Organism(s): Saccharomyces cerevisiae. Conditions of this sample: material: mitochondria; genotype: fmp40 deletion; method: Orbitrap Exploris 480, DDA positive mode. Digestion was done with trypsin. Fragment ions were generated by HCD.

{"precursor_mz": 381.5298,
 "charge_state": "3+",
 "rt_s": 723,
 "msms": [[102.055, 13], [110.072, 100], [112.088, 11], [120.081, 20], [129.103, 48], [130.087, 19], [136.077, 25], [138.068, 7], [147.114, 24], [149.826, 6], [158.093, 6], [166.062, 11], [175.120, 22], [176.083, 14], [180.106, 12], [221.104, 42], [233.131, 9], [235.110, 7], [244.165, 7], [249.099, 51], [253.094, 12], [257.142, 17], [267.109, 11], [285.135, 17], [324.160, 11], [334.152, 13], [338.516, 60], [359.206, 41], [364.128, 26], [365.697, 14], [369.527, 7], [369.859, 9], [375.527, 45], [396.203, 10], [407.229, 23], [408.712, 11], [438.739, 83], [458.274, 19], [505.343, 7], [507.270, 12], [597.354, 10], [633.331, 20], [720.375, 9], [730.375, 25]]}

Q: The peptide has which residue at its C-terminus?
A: R (arginine).

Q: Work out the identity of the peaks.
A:
110.072,imm(H)
438.739,y7^2
338.516,y8^3
249.099,b2-18
375.527,prec-18^3
359.206,y3
364.128,b3-18
175.120,y1
120.081,imm(F)
458.274,y4
102.055,a1
334.152,b5-18^2
507.270,y8^2
180.106,y3^2
253.094,int(HD)
112.088,imm(R-17)
267.109,b2
597.354,y5-17
158.093,y1-17

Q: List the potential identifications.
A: EHDFRVPSR
Match confidence: firm